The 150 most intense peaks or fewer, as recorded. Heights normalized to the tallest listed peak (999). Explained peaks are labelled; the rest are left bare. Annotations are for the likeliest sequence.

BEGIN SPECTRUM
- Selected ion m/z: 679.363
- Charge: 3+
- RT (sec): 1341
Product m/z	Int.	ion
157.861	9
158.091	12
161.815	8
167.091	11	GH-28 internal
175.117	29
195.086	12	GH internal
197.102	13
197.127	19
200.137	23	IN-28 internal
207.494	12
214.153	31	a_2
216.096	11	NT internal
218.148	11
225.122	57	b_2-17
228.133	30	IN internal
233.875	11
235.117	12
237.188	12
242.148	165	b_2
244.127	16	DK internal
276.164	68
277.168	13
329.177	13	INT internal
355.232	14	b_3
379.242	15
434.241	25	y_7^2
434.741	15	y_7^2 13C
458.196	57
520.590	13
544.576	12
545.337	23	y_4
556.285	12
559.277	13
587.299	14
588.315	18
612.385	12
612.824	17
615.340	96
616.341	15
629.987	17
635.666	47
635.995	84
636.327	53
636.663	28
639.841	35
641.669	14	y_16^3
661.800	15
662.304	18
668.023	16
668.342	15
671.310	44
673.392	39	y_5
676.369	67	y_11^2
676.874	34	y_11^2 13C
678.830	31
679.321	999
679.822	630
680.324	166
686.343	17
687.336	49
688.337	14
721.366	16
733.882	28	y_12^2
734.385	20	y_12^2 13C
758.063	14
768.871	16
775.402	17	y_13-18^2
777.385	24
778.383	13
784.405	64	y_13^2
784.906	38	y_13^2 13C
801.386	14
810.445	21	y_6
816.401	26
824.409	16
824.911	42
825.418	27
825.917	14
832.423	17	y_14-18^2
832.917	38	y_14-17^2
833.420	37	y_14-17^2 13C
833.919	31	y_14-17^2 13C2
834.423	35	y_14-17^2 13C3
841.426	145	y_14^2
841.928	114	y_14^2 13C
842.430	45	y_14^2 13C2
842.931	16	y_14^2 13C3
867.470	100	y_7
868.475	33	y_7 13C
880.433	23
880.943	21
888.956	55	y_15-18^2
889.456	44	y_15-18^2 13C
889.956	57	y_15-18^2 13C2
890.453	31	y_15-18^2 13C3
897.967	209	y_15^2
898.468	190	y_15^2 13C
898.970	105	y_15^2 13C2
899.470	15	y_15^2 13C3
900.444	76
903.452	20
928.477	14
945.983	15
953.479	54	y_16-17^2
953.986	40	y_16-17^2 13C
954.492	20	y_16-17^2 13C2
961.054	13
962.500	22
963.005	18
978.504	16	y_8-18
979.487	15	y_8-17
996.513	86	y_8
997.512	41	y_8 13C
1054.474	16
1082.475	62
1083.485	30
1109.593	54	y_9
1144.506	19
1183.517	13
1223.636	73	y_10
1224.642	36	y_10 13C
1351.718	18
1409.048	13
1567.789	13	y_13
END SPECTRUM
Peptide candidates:
* IQINTDKNIEGHQRLEK | high
Molecular formula: C86H146N28O29
Explained intensity: 43%
Backbone bonds with an ion: 13 of 16
Observed mass: 2035.067 Da
Order not fixed by the main ion series: R14-K17

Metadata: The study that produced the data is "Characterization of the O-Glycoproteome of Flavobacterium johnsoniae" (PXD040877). Sample organism: Flavobacterium johnsoniae UW101. Conditions of this sample: strain: UW101; material: soluble fraction; extract: SDS-PAGE gel bands, trypsin digest. Protease: trypsin. Mass spectrometer: Orbitrap Fusion Lumos.